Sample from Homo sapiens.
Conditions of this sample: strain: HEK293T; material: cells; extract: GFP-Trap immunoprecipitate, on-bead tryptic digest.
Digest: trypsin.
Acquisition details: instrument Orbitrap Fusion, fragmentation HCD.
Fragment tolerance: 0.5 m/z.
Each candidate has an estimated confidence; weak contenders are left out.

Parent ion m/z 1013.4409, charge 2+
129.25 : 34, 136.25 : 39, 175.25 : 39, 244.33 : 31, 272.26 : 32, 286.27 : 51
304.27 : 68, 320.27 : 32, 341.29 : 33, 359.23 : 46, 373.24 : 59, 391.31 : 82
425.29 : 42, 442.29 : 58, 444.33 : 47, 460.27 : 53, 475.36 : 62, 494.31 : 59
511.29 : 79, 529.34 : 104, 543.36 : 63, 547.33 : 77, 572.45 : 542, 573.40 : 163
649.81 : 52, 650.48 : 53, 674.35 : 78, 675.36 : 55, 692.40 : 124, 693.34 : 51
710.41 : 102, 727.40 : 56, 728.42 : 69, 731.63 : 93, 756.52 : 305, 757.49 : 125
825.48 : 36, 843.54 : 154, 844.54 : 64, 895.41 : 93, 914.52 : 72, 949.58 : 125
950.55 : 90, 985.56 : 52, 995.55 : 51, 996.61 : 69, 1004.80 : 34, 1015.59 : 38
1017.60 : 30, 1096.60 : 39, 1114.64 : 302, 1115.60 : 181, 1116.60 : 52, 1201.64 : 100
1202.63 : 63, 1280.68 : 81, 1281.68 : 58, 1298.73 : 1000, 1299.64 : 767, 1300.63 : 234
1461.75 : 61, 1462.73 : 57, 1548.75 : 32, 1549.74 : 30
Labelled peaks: 129.25 y1-H2O | 136.25 immonium Y | 286.27 b3-H2O | 304.27 b3 | 373.24 b4-H2O | 391.31 b4 | 460.27 b5-H2O | 475.36 y5 | 547.33 b6-H2O | 572.45 y6 | 573.40 y6 iso1 | 710.41 b7-H2O | 728.42 b7 | 731.63 y15++ | 756.52 y8 | 757.49 y8 iso1 | 843.54 y9 | 844.54 y9 iso1 | 895.41 b9-NH3 | 914.52 y10 | 1017.60 y11 | 1096.60 y12-H2O | 1114.64 y12 | 1115.60 y12 iso1 | 1201.64 y13 | 1202.63 y13 iso1 | 1280.68 y14-H2O | 1298.73 y14 | 1299.64 y14 iso1 | 1461.75 y15 | 1462.73 y15 iso1 | 1548.75 y16 | 1549.74 y16 iso1
Best candidate: STDSSSYPSPCASPSPPSSGK 0.99
Mods: none | Chemical formula: C83H128N22O35S | Calculated mass: 2024.8633 Da | Precursor mass error: +1.9 ppm | Protein: 3'-5' RNA helicase YTHDC2 (YTHDC2, Q9H6S0) | Residues: 1255-1275 | Species: Homo sapiens | Precursor neutral mass: 2024.867 Da | Stretches of unproven order: S1-D3, P14-S15, P17-K21